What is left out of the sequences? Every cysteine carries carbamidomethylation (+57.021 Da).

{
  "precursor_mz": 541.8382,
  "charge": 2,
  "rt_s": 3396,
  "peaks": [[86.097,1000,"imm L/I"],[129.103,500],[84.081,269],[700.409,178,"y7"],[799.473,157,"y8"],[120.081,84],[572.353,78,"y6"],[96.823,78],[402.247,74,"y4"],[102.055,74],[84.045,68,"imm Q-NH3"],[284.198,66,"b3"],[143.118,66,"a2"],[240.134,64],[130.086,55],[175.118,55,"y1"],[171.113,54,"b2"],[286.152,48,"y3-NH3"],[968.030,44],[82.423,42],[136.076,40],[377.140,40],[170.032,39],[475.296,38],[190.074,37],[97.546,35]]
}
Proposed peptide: LGIVQGIVGAR
Reliability: confident, 99%
Precursor error: +1.0 ppm; Bond coverage: 6 of 10; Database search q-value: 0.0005; From protein: Laminin subunit beta-2 (LAMB2, P55268); Position in protein: 1238-1248; Protein's organism: Homo sapiens

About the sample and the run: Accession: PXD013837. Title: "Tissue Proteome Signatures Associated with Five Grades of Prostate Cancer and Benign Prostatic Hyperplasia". This sample is of Homo sapiens origin. Sample details: material: prostate tissue; clinical group: benign prostatic hyperplasia. Digestion of the proteins employed trypsin. For these measurements the instrument was Q Exactive and fragmentation was done by HCD.